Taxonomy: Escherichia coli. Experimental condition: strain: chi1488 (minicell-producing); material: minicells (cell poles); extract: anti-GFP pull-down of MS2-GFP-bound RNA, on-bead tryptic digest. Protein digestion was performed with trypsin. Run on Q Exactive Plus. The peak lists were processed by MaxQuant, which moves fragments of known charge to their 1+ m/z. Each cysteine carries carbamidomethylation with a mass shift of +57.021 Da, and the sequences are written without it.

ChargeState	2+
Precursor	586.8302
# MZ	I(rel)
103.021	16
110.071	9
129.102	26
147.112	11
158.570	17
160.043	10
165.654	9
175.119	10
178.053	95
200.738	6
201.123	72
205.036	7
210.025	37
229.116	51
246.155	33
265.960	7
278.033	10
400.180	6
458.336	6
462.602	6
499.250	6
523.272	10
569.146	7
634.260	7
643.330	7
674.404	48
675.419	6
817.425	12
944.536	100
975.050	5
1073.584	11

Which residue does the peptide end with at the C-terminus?
K, lysine.

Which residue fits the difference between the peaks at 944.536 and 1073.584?
For a gap of 129.048, the match is glutamate (E), with residue mass 129.043.

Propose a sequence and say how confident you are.
VEGNVSEVLVK [0.99]

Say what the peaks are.
y1-H2O = 129.102; y1 = 147.112; a2 = 201.123; b2 = 229.116; b4 = 400.180; y4 = 458.336; b5 = 499.250; y6 = 674.404; y9 = 944.536; y10 = 1073.584

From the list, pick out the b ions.
b2, b4 and b5.

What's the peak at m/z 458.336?
Identity of m/z 458.336: y4 - the last 4 residues (VLVK), charge 1+.